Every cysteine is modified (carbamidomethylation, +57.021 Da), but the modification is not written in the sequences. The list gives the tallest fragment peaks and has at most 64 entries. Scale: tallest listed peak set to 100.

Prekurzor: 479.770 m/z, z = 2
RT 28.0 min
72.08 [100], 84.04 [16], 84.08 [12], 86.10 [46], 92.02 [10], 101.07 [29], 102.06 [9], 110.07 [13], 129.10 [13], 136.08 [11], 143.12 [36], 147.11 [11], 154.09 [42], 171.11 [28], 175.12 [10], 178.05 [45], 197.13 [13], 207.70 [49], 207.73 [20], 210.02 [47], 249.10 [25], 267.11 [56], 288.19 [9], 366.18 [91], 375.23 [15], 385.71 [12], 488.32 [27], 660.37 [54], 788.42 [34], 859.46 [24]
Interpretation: VAQGDLTVR
Probability correct: 99%
Competing matches: none close
Modified residues: none
Chemical formula: C40H71N13O14
Monoisotopic mass: 957.5243 Da
Cleavages seen: 6 of 8
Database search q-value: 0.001
Source protein: CarD family transcriptional regulator (RAM_44535, A0A9R0P6W9)
Residues: 39-47
Species: Amycolatopsis mediterranei
Residues the ladder does not order: G4-D5, T7-V8
Ion assignments: immonium V 72.08; y6+ 660.37; immonium L/I 86.10; a2+ 143.12; y7+ 788.42; immonium Q 101.07; b2+ 171.11; y4+ 488.32; y8+ 859.46; immonium Q-NH3 84.04; y3+ 375.23; y7-H2O++ 385.71; y1+ 175.12

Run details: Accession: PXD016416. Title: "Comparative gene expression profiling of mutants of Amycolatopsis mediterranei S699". The origin of the sample is Amycolatopsis mediterranei S699. Sample details: material: cells. Proteins were subjected to digestion with trypsin. For these measurements the instrument was Q Exactive.